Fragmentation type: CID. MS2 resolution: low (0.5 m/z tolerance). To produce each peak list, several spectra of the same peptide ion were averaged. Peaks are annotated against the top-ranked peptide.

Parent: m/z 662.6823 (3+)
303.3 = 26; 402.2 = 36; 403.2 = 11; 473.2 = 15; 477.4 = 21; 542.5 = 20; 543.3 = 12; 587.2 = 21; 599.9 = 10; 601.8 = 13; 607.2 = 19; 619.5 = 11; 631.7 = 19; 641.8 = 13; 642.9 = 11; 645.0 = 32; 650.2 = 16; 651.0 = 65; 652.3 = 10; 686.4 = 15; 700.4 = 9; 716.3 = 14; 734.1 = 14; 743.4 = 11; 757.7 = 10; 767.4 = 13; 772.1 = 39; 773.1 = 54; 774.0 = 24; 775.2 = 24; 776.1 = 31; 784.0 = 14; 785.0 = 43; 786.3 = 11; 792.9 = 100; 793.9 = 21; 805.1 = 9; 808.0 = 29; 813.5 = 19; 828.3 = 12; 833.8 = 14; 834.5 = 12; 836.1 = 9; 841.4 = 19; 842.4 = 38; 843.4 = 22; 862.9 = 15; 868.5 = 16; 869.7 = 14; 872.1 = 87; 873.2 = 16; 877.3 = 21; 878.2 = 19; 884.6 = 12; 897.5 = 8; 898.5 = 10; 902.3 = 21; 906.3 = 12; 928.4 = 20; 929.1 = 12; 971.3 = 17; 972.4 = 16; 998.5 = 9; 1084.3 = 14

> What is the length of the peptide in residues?
It contains 19 residues.

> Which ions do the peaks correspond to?
y3	402.2
y4	473.2
y6	716.3
y7	773.1
y8	902.3
y12^2	651.0
y17^2	877.3
b7	686.4
b9	872.1
b10	971.3
b12^2	607.2
b16^2	792.9
b17^2	842.4
b18^2	906.3
y5 or b6	587.2
y13^2 or b14^2	700.4
y3 M+1	403.2
y7 M+1	774.0
b9 M+1	873.2

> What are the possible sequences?
MTSGPIVVSVLEGENAVQR, confident

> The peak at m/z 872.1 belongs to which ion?
The peak at m/z 872.1 comes from b9, that is, the first 9 residues (MTSGPIVVS), charge 1+.

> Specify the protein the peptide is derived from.
Nucleoside diphosphate kinase (ndk, P0A763), residues 67 to 85.